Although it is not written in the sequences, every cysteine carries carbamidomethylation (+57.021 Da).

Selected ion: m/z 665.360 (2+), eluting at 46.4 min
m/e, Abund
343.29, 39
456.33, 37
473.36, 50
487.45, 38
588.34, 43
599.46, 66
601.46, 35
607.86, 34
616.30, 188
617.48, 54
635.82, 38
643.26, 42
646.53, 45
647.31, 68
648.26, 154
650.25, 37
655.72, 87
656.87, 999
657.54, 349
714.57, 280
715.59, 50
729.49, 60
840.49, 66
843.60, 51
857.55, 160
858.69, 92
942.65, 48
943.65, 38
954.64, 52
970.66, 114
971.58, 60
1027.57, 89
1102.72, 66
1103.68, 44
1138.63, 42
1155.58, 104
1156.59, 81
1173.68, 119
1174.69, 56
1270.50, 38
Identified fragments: 714.57: y6 | 616.30: b5 | 857.55: b7 | 1173.68: y10 | 970.66: b8 | 1155.58: b10 | 858.69: b7 isotope | 1027.57: b9 | 1156.59: b10 isotope | 840.49: b7-NH3 | 1102.72: y9 | 599.46: b5-NH3 | 729.49: b6 | 1174.69: y10 isotope | 617.48: b5 isotope | 954.64: y8-NH3 | 843.60: y7 | 715.59: y6 isotope | 473.36: y4 | 942.65: a8 | 1103.68: y9 isotope | 588.34: a5 | 1138.63: b10-NH3 | 343.29: y3-NH3 | 487.45: b4 | 456.33: y4-NH3 | 601.46: y5
Rank 1: RAMQELQLGQR [0.99]
Modifications: none
Elemental formula: C54H96N20O17S
Monoisotopic mass: 1328.6983 Da
Cleavages seen: 9 of 10
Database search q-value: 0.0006
Protein match: Cytochrome P450 (GGE66_006432, A0A7X0DW42)
Location: 325-335
Measured neutral mass: 1328.705 Da
Stretches of unproven order: M3-Q4

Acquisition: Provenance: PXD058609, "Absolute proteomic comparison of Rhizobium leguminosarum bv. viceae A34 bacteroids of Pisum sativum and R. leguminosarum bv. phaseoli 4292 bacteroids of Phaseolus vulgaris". Recorded for this sample: material: root nodule bacteroids. Protein digestion was performed with trypsin. Instrument = LTQ Orbitrap; fragmentation = CID. The fragment scans are low resolution (about ±0.5 m/z).